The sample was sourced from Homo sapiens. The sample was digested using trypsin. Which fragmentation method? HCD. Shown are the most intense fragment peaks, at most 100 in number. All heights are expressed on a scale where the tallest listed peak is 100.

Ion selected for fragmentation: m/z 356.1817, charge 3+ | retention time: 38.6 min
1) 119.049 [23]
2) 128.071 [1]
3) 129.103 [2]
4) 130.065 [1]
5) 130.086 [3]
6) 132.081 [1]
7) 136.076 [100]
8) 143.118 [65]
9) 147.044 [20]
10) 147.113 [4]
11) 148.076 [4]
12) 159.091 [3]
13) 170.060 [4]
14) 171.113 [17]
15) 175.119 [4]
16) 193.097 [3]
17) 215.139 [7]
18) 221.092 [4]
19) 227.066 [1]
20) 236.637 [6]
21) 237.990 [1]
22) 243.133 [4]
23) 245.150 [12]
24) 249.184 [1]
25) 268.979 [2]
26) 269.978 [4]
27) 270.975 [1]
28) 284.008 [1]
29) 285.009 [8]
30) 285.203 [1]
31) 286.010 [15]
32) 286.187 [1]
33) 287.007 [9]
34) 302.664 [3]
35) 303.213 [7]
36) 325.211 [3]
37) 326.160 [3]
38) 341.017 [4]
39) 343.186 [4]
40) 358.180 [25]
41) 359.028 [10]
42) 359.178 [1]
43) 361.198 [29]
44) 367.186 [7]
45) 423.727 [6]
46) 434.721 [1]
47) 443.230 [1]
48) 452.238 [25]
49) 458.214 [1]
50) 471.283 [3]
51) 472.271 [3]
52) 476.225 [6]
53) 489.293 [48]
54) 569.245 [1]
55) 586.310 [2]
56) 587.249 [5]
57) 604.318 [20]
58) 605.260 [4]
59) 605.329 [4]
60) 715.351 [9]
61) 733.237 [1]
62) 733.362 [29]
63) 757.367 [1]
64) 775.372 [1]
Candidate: YGLEDWRK
Match probability: 0.99
Not ruled out: none
Modifications: none | Formula: C49H71N13O14 | Intensity explained: 70% | Protein's organism: Homo sapiens | Order not shown by the fragments: none
Ions assigned: 147.11 [y1], 303.21 [y2], 489.29 [y3], 245.15 [y3++], 604.32 [y4], 302.66 [y4++], 733.36 [y5], 367.19 [y5++], 423.73 [y6++], 452.24 [y7++], 221.09 [b2], 129.10 [y1-H2O], 130.09 [y1-NH3], 285.20 [y2-H2O], 286.19 [y2-NH3], 471.28 [y3-H2O], 472.27 [y3-NH3], 236.64 [y3-NH3++], 586.31 [y4-H2O], 715.35 [y5-H2O], 358.18 [y5-H2O++], 443.23 [y7-H2O++], 193.10 [a2], 143.12 [int(GL-CO)], 171.11 [int(GL)], 215.14 [int(LE-CO)], 243.13 [int(LE)], 343.19 [int(WR)], 458.21 [int(DWR)], 136.08 [immonium Y], 159.09 [immonium W]